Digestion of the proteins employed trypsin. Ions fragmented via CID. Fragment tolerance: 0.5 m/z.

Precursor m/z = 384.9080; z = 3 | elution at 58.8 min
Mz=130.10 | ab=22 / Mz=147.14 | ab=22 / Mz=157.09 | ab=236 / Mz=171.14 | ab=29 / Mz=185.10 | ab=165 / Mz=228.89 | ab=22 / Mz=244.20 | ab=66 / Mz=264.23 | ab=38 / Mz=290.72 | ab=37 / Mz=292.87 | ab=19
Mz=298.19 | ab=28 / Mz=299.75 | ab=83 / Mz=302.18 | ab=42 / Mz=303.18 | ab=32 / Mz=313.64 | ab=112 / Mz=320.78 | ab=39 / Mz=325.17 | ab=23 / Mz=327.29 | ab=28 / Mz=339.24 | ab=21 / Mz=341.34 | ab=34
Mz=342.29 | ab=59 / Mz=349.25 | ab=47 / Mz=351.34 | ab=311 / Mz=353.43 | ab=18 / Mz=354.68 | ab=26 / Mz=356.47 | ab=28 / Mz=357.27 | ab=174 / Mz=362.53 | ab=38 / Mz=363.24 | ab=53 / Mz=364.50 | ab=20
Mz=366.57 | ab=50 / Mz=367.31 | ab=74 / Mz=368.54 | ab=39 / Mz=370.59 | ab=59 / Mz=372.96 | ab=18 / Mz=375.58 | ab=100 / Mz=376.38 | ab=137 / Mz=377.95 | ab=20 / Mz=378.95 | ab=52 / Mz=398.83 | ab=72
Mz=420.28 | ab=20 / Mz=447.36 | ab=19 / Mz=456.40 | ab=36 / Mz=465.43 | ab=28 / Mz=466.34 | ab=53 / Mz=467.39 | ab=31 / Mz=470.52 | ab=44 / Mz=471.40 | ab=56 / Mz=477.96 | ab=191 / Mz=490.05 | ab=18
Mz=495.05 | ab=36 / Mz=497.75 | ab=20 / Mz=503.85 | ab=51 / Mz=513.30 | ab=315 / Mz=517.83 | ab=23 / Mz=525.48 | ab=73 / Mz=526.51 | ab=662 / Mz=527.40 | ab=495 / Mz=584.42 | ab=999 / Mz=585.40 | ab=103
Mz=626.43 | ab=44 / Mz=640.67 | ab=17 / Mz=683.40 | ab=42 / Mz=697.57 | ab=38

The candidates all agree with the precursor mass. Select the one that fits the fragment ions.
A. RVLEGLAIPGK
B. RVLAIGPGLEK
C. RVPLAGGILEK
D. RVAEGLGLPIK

Pick D, RVAEGLGLPIK.

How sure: 99%
Labelled peaks: 147.14 [y1]; 357.27 [y3]; 264.23 [y5²⁺]; 320.78 [y6²⁺]; 697.57 [y7]; 327.29 [b3]; 456.40 [b4]; 513.30 [b5]; 626.43 [b6]; 313.64 [b6²⁺]; 683.40 [b7]